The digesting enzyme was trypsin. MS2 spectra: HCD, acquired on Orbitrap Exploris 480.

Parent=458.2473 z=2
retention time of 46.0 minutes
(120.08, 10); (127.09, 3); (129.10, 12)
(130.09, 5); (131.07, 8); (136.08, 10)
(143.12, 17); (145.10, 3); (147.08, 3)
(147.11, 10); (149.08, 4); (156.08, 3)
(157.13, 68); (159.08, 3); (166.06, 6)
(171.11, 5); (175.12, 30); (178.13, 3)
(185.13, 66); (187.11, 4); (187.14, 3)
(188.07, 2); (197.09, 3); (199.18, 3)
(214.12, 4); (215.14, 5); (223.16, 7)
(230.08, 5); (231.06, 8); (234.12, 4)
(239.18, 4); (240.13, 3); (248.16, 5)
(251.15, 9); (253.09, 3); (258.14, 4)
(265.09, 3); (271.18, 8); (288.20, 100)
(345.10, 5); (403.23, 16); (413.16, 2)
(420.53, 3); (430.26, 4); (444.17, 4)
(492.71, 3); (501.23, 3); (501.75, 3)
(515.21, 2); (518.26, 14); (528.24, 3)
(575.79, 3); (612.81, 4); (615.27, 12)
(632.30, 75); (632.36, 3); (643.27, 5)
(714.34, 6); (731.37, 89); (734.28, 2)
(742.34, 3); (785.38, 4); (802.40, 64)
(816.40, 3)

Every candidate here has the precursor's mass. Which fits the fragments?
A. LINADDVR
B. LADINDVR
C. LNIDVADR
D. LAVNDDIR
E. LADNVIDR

D: LAVNDDIR. b and y ions matched to peaks: 2 for A, 4 for B, 2 for C, 8 for D and 5 for E.

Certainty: very strong
Peak assignments: 143.12 [internal AV-CO], 157.13 [a2], 171.11 [internal AV], 175.12 [y1], 185.13 [b2], 214.12 [internal VN], 230.08 [internal ND], 231.06 [internal DD], 271.18 [y2-NH3], 288.20 [y2], 345.10 [internal NDD], 403.23 [y3], 444.17 [internal VNDD], 501.23 [y4-NH3], 518.26 [y4], 615.27 [y5-NH3], 632.30 [y5], 714.34 [y6-NH3], 731.37 [y6], 785.38 [y7-NH3], 802.40 [y7]